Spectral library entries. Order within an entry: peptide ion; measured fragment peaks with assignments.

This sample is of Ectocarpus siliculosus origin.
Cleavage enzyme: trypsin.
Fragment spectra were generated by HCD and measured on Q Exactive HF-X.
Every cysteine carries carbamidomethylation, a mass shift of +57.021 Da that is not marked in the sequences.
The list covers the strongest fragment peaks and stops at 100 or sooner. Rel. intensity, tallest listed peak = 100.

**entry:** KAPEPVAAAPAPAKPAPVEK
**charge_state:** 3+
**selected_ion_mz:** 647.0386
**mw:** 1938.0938
m/z rel_int Ion
136.076 10
141.102 4
147.113 6 y1
169.097 6
169.134 6
175.119 10
183.113 3 b2-17
197.128 6
199.108 6
200.139 7 b2
201.123 3
211.108 6
215.000 6
215.139 43
227.102 11
228.134 21
243.134 100
244.166 3
258.145 3 y2-18
259.075 3
260.197 3
262.151 26 b5^2
268.167 4
276.102 7
297.192 5 b3
302.273 3
339.167 3
339.203 4
342.202 14
359.228 4
361.220 10
375.171 3
382.718 4 b8^2
387.131 3
410.240 6
412.701 5
423.223 3
448.252 26
459.209 4
467.724 22
468.779 14 y9^2
470.262 5
471.327 4
472.277 7 y4
476.729 23
494.264 7
505.298 9
508.745 14
517.255 4
526.264 26
531.282 5
549.299 31
552.825 7 y11^2
553.315 4
565.294 4
580.995 3
597.307 3
615.329 7
617.299 5
623.856 3 y13^2
625.315 3
629.324 9
629.815 5
636.331 7
637.767 4
638.320 4
638.825 6
640.367 19 y6
659.380 8 y14^2
660.331 5
677.358 39
693.390 4 b7
710.833 5
757.443 12 y16^2
760.392 24
764.431 6 b8
768.464 3 y7
771.871 3
803.880 6
804.394 5
807.364 5
824.395 59
835.472 12 b9
870.476 5
871.426 6
888.452 23
906.500 3
934.440 3
935.422 10
936.571 12
952.452 47
987.523 15
1003.559 6 b11
1004.549 4
1007.582 3 y10
1051.526 33
1104.639 17 y11
1106.633 3
1175.678 3 y12
1180.549 4
Est. probability: 0.99

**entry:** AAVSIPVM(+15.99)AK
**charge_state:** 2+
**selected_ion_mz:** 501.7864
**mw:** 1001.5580
m/z rel_int Ion
70.066 3 P immonium
72.082 57 V immonium
73.404 1
84.081 3 K-17 immonium
86.097 26 L/I immonium
103.216 1
110.071 1
115.087 19 a2
120.081 5
129.103 6 y1-18
136.075 2
143.082 39 b2
143.117 7 internal AV-28
147.113 2 y1
159.113 3 internal VS-28
169.097 4 internal VS-18
169.134 3 internal PV-28
171.113 6 internal AV
173.129 5
175.119 2
187.108 12 internal VS
197.129 17 internal PV
201.123 2 y2-17
211.145 2 internal IP
214.156 2 a3
215.185 3
215.204 3
215.223 2
215.513 2
215.545 5
218.150 3 y2
240.134 4 internal AVS-18
242.150 14 b3
254.150 6
258.145 3 internal AVS
272.162 2
277.952 1
280.166 2
281.157 6 y5^2
282.181 7
283.179 2
284.160 2
301.188 8 a4
302.288 3
310.209 2
311.172 36 b4-18
315.205 1
325.187 9
329.183 9 b4
337.699 2 y6^2
343.197 3
344.164 14 internal PVM(+15.99)
346.144 1
351.202 2
353.218 3
365.185 16 y3
379.237 2
381.733 1
396.260 3
397.246 1 internal VSIP
413.249 1
414.273 2
415.202 7 internal PVM(+15.99)A
424.254 3 b5-18
433.209 2
464.253 2 y4
474.237 2
479.299 2
497.308 40 y5-64
526.273 1
543.295 4
561.307 100 y5
561.390 1
605.302 1
610.388 4 y6-64
674.388 9 y6
697.425 13 y7-64
761.422 28 y7
796.495 2 y8-64
860.491 5 y8
868.952 1
Est. probability: 0.99

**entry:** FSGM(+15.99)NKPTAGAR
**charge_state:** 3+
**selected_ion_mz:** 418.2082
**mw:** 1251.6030
m/z rel_int Ion
102.055 9
110.072 16
112.087 6 R-17 immonium
113.071 4
115.087 4
116.071 4
120.081 85 F immonium
129.066 4
129.103 55
130.087 18
131.082 17
136.076 5
141.065 3
145.097 6
147.076 6
147.113 34
155.082 3
157.134 4
158.092 8 y1-17
159.076 7
159.092 6
159.113 9
162.091 5
171.076 3
173.092 7
173.129 4
175.071 3
175.103 4
175.119 67 y1
187.108 3
197.128 4
201.087 3
201.123 6
204.134 3
207.113 12 a2
212.103 5 internal TAG-18
212.140 3
215.114 4
215.256 14
218.152 3
226.118 5
230.113 8 internal TAG
230.150 7
232.140 3
243.145 5
244.106 6
246.157 30 y2
246.183 4
260.197 3
283.176 6
288.201 3
291.124 5
294.148 6
302.288 6
303.175 4 y3
311.171 9
329.186 4
366.179 3
374.219 4 y4
376.735 10
377.226 8
383.182 8
384.166 9
385.236 14
385.740 100
400.210 5
401.192 15
403.229 4
408.727 4
409.221 6
441.255 8
442.260 13
475.263 5 y5
477.758 6 y10-64^2
509.755 6 y10^2
512.328 6
513.338 13
514.331 3
521.277 15 y11-64^2
540.328 13
541.331 22
553.277 14 y11^2
559.279 4
572.222 3
572.316 38 y6
596.364 3
604.326 3
623.360 4
624.359 8
641.371 6
643.368 3
648.342 3
661.346 4
662.340 6
678.245 7
688.359 9
689.337 3
706.362 4
713.362 7
814.448 4 y8
Est. probability: 0.99

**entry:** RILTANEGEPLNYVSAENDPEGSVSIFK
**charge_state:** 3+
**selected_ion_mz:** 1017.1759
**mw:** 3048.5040
m/z rel_int Ion
211.144 3 internal PL
227.103 3 internal EP
235.145 2
244.093 2 internal NE
250.118 5 internal NY-28
270.192 2 b2
278.112 5 internal NY
284.123 4 internal GEP
294.181 18 y2
297.193 4
302.258 2
325.186 30 internal PLN
332.161 2
353.147 2
359.120 2 internal END
377.182 3 internal NYV
383.277 6 b3
407.265 4 y3
430.158 3 internal NEGE
452.216 3
460.254 5
482.260 6 y9^2
484.323 3 b4
488.250 12 internal PLNY
492.761 2 b9^2
494.296 17 y4
517.186 5
541.281 6 b10^2
542.294 4
555.362 4 b5
559.325 3
560.317 2
587.318 4 internal PLNYV
593.363 5 y5
597.827 4 b11^2
646.340 3 b12-17^2
652.328 2
654.847 9 b12^2
656.341 3
657.329 2
669.402 5 b6
674.339 2
680.396 3 y6
722.388 2
727.376 3 b13-18^2
727.870 5 b13-17^2
728.362 4
736.379 48 b13^2
737.397 19
738.421 4
777.405 3 b14-17^2
785.914 2 b14^2
798.445 11 b7
820.915 2 b15-17^2
855.472 6 b8
866.462 5 y8
874.426 2
945.502 3 y9-18
956.520 8 a9
963.513 68 y9
966.503 3 b9-18
967.489 3 b9-17
984.509 100 b9
1033.503 2 y19^2
1078.541 13 y10
1102.556 2
1103.498 4
1112.062 5
1119.615 4
1166.657 4 a11
1167.645 2
1175.555 3 y11-17
1176.580 2
1192.581 22 y11
1194.640 21 b11
1196.667 4
1303.632 3
1304.616 4
1308.690 24 b12
1321.626 18 y12
1392.659 13 y13
1443.761 4 a13
1444.743 3
1461.674 3 y14-18
1462.675 8 y14-17
1471.756 12 b13
1479.696 45 y14
1482.717 2
1542.841 4
1543.823 4
1561.735 2 y15-17
1570.817 17 b14
1572.807 4
1578.771 10 y15
1657.863 4 b15
1728.882 4 b16
1741.828 4 y16
1855.850 2 y17
2086.979 3
2088.025 4
Est. probability: 0.99

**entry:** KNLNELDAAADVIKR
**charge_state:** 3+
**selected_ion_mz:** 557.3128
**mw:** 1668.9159
m/z rel_int Ion
115.087 7 internal AA-28
116.071 6
120.081 14
129.102 52
130.087 9
131.081 8
136.076 18
143.082 8 internal AA
147.113 17
159.077 20 internal DA-28
161.092 15
169.097 6
171.113 7
171.149 19
173.093 8
173.129 9
175.119 55 y1
183.113 9
185.165 17
187.071 12 internal DA
187.108 8
187.144 6
189.087 12
199.145 15
199.180 10
200.139 27 y3-17^2
201.124 10 internal LD-28
215.140 11 internal EL-28
226.119 7 b2-17
228.134 19 internal NL
229.003 8
229.119 9 internal LD
240.134 33
243.135 7 internal EL
244.093 15 internal NE
244.165 22
258.145 16
258.187 9 y4^2
272.162 6
284.161 7
300.158 7 b5^2
303.214 13 y2
306.701 100
315.700 8 y5^2
341.218 12
351.219 18 y6^2
357.216 11
369.179 7
386.739 12 y7^2
414.216 7 b7^2
416.298 28 y3
422.259 9 y8^2
478.276 6
479.282 8
480.277 6
514.290 10
515.367 25 y4
548.794 7
549.296 7
551.636 6 prec-17^3
551.970 7 prec-17^3 isotope
552.618 9
552.951 17
580.314 6
582.293 9 b5-17
590.313 16
590.647 25
599.315 29 b5
612.394 14
623.335 12
623.670 18
630.393 43 y5
656.354 8
662.402 8
680.333 6
681.342 18
682.342 21
683.334 7
701.430 57 y6
712.396 6 b6
728.426 6
759.399 7
771.409 6
772.469 25 y7
775.485 17
810.385 19
811.385 25
819.915 10
827.426 31 b7
843.506 15 y8
885.468 7
886.460 6
887.463 11
888.580 20
898.462 19 b8
924.465 15
958.533 21 y9
969.492 9 b9
1044.455 13
1157.541 12
Est. probability: 0.99